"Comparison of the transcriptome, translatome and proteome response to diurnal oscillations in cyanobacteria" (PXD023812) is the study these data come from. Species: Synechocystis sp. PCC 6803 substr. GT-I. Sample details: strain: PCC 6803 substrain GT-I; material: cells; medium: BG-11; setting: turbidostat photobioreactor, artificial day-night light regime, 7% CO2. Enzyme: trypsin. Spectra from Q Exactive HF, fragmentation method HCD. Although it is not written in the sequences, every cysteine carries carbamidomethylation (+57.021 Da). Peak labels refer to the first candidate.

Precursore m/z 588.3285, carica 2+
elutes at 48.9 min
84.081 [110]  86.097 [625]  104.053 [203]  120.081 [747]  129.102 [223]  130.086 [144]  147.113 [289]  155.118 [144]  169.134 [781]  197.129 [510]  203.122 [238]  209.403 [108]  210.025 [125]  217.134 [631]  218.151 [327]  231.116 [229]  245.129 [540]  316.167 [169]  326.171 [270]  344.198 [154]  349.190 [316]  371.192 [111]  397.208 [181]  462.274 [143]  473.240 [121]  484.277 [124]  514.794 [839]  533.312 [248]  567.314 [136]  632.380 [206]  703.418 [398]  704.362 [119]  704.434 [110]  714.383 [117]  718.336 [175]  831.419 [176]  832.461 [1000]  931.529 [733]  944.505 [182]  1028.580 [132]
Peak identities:
147.113  y1 +K
218.151  y2 +A
349.190  y3 +M
462.274  y4 +I
533.312  y5 +A
632.380  y6 +V
703.418  y7 +A
832.461  y8 +E
931.529  y9 +V
1028.580  y10 +P
514.794  y10²⁺
245.129  b2 +FP
344.198  b3 +V
473.240  b4 +E
714.383  b7 +AVA
129.102  y1-H2O
130.086  y1-NH3
217.134  a2
169.134  PV-CO internal
197.129  PV internal
316.167  AIM internal
326.171  PVE internal
371.192  EAVA internal
397.208  PVEA internal
567.314  PVEAVA internal
84.081  imm. K-NH3
86.097  imm. L/I
104.053  imm. M
120.081  imm. F
Likeliest peptide: FPVEAVAIMAK
Estimated probability: 0.99
Other possibilities: n/a
Elemental formula: C55H90N12O14S
Bonds covered: 10 of 10
Protein: Pyruvate kinase 2 (pyk2, P73534)